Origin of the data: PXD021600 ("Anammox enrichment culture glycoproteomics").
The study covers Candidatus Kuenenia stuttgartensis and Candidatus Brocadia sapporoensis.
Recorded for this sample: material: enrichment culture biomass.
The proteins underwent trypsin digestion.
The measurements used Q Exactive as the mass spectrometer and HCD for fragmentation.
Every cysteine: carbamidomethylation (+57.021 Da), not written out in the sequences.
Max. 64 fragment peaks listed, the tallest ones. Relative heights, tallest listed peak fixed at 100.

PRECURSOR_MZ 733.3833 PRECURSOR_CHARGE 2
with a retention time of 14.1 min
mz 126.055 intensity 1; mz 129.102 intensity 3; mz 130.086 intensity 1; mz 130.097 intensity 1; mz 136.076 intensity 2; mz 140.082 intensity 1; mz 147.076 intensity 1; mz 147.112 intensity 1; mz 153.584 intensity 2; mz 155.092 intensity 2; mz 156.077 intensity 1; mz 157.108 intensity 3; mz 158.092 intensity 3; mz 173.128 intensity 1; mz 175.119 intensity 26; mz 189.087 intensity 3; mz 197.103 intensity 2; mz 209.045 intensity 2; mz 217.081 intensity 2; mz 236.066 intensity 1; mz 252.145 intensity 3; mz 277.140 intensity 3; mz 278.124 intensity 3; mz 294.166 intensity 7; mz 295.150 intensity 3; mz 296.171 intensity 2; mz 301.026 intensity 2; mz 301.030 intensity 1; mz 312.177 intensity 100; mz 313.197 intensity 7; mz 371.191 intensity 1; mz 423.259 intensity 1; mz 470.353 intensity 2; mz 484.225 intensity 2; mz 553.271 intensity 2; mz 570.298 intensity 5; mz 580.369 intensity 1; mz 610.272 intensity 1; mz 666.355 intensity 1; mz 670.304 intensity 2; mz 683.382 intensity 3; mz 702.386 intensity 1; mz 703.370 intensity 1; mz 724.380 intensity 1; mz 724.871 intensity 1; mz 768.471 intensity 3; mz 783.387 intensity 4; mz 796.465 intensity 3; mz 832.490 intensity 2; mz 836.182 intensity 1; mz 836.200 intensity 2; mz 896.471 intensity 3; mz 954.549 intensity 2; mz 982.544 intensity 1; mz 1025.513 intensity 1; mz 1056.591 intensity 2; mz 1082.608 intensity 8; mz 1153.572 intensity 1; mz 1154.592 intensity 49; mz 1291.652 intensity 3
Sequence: VGRQEIIWGDHR, high
Backbone bonds with an ion: 8 of 11
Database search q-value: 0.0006
Measured neutral mass: 1464.752 Da
Order not fixed by the main ion series: V1-R3, G9-D10
Peak labels:
mz 126.055 intensity 1 [unassigned]; mz 129.102 intensity 3 [a2]; mz 130.086 intensity 1 [unassigned]; mz 130.097 intensity 1 [unassigned]; mz 136.076 intensity 2 [unassigned]; mz 140.082 intensity 1 [unassigned]; mz 147.076 intensity 1 [unassigned]; mz 147.112 intensity 1 [unassigned]; mz 153.584 intensity 2 [unassigned]; mz 155.092 intensity 2 [unassigned]; mz 156.077 intensity 1 [unassigned]; mz 157.108 intensity 3 [y1-H2O]; mz 158.092 intensity 3 [y1-NH3]; mz 173.128 intensity 1 [unassigned]; mz 175.119 intensity 26 [y1]; mz 189.087 intensity 3 [unassigned]; mz 197.103 intensity 2 [unassigned]; mz 209.045 intensity 2 [unassigned]; mz 217.081 intensity 2 [unassigned]; mz 236.066 intensity 1 [unassigned]; mz 252.145 intensity 3 [unassigned]; mz 277.140 intensity 3 [unassigned]; mz 278.124 intensity 3 [unassigned]; mz 294.166 intensity 7 [y2-H2O]; mz 295.150 intensity 3 [y2-NH3]; mz 296.171 intensity 2 [b3-NH3]; mz 301.026 intensity 2 [unassigned]; mz 301.030 intensity 1 [unassigned]; mz 312.177 intensity 100 [y2]; mz 313.197 intensity 7 [b3]; mz 371.191 intensity 1 [int QEI]; mz 423.259 intensity 1 [unassigned]; mz 470.353 intensity 2 [unassigned]; mz 484.225 intensity 2 [y4]; mz 553.271 intensity 2 [b5-NH3]; mz 570.298 intensity 5 [b5]; mz 580.369 intensity 1 [unassigned]; mz 610.272 intensity 1 [unassigned]; mz 666.355 intensity 1 [b6-NH3]; mz 670.304 intensity 2 [y5]; mz 683.382 intensity 3 [b6]; mz 702.386 intensity 1 [unassigned]; mz 703.370 intensity 1 [unassigned]; mz 724.380 intensity 1 [precursor-H2O 2+]; mz 724.871 intensity 1 [precursor-NH3 2+]; mz 768.471 intensity 3 [a7]; mz 783.387 intensity 4 [y6]; mz 796.465 intensity 3 [b7]; mz 832.490 intensity 2 [unassigned]; mz 836.182 intensity 1 [unassigned]; mz 836.200 intensity 2 [unassigned]; mz 896.471 intensity 3 [y7]; mz 954.549 intensity 2 [a8]; mz 982.544 intensity 1 [b8]; mz 1025.513 intensity 1 [y8]; mz 1056.591 intensity 2 [unassigned]; mz 1082.608 intensity 8 [unassigned]; mz 1153.572 intensity 1 [y9]; mz 1154.592 intensity 49 [b10]; mz 1291.652 intensity 3 [b11]